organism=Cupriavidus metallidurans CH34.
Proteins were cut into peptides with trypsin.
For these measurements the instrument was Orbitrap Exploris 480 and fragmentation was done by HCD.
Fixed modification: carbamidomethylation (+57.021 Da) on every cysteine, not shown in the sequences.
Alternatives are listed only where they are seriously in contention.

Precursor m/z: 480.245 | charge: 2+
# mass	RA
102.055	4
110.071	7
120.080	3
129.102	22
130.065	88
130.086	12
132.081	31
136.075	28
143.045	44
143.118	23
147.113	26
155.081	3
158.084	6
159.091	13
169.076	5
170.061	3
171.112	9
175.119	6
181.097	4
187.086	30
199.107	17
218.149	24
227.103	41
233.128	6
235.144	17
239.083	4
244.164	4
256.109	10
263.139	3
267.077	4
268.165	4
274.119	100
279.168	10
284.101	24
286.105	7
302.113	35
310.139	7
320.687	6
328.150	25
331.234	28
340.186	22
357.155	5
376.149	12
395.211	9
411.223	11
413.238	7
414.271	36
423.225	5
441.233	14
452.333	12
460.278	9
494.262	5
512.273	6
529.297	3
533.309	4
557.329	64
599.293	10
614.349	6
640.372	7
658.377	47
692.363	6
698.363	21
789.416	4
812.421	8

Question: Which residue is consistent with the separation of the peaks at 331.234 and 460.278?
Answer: The match is glutamate (E): gap 129.044, residue mass 129.043.

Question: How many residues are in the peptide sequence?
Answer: 8 residues long.

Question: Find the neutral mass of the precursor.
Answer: Result 958.475 Da; calc: (m/z − 1.00728) × 2.

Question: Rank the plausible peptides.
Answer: DWTPEIAK [very high]

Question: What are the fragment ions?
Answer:
102.055 → immonium E
129.102 → y1-H2O
130.086 → y1-NH3
147.113 → y1
159.091 → immonium W
218.149 → y2
274.119 → a2
279.168 → y5^2
284.101 → b2-H2O
302.113 → b2
310.139 → int. TPE-H2O
320.687 → y6-H2O^2
328.150 → int. TPE
331.234 → y3
340.186 → int. PEI
411.223 → int. PEIA
441.233 → int. TPEI
460.278 → y4
557.329 → y5
640.372 → y6-H2O
658.377 → y6

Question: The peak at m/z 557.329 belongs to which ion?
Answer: The signal at m/z 557.329 is annotated y5: the last 5 residues (PEIAK), charge 1+.

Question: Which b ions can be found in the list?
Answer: b2.

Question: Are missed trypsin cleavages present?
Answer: Count: 0.